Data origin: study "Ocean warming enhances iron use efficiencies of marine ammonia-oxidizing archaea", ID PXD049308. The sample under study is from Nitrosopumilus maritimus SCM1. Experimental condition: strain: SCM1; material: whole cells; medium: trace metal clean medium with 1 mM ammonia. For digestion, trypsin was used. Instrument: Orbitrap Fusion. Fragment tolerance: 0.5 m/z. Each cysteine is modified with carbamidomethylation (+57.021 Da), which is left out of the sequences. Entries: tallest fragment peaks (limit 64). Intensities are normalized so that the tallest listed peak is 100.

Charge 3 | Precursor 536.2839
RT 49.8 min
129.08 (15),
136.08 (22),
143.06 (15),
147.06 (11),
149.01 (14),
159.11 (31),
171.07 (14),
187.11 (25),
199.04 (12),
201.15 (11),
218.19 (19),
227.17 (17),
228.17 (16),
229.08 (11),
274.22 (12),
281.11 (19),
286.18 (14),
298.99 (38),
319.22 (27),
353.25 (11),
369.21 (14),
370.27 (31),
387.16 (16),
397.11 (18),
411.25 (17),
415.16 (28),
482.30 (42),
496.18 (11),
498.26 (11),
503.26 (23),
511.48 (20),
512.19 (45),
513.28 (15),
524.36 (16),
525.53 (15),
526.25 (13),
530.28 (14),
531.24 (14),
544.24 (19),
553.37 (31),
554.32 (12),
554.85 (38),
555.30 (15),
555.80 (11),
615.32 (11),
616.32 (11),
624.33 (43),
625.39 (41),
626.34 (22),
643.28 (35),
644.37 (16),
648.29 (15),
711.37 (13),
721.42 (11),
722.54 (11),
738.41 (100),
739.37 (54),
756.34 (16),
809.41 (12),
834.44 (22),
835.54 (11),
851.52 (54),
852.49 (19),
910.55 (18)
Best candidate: EDAVDLILNAAYTAK [99%]
Mods: none; Formula: C71H115N17O25; Calculated mass: 1605.8250 Da; Matched intensity: 45%; Backbone bonds with an ion: 11 of 14; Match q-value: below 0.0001; Species: Nitrosopumilus maritimus; Measured neutral mass: 1605.830 Da; Order taken from the database: E1-V4
Fragment assignments: Imm-Y at 136.08; y1 at 147.06; y2-17 at 201.15; y2 at 218.19; y3 at 319.22; b4 at 415.16; y4 at 482.30; b5-18 at 512.19; b5-18 13C at 513.28; b5 at 530.28; y5 at 553.37; y5 13C at 554.32; a6 at 615.32; y6 at 624.33; b6 at 643.28; b6 13C at 644.37; y7 at 738.41; y7 13C at 739.37; b7 at 756.34; y8 at 851.52; y8 13C at 852.49